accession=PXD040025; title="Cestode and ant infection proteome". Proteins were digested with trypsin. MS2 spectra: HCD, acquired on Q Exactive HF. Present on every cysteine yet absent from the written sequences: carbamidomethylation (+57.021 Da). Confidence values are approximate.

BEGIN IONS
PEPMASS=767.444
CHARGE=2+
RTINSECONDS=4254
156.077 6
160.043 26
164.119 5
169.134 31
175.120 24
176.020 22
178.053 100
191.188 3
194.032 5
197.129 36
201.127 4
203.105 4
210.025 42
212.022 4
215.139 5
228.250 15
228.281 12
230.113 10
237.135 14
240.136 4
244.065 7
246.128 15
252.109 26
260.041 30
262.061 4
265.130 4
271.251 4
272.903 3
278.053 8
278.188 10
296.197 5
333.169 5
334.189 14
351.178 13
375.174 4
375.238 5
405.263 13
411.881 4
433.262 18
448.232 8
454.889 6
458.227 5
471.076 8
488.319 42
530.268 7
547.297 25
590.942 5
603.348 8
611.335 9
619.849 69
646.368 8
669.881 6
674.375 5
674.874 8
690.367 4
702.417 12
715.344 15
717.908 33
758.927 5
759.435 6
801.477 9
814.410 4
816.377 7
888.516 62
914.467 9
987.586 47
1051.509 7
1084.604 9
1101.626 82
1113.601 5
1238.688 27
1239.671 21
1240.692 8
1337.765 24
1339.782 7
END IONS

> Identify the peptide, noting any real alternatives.
VPVHNVSVVDLTVR (confidence 99%)

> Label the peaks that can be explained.
1101.626: y10, 619.849: y11++, 888.516: y8, 987.586: y9, 488.319: y4, 197.129: b2, 717.908: y13++, 169.134: a2, 1238.688: y11, 252.109: HN internal, 547.297: b5, 1337.765: y12, 175.120: y1, 433.262: b4, 237.135: VH internal, 334.189: PVH internal, 351.178: VHN internal, 405.263: a4, 702.417: y6, 278.188: b3-H2O, 1084.604: y10-NH3, 611.335: y11-NH3++, 801.477: y7, 448.232: PVHN internal, 603.348: y5, 646.368: b6, 530.268: b5-NH3, 759.435: parent-NH3++ isotope, 215.139: LT internal, 296.197: b3, 375.238: y3, 758.927: parent-NH3++

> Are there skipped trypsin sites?
Zero missed sites.

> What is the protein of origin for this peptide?
Glyceraldehyde-3-phosphate dehydrogenase (LOC112463661, A0A6J1QTZ3, Temnothorax curvispinosus), residues 232 to 245.

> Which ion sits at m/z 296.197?
m/z 296.197 = b3; the first 3 residues (VPV), charge 1+.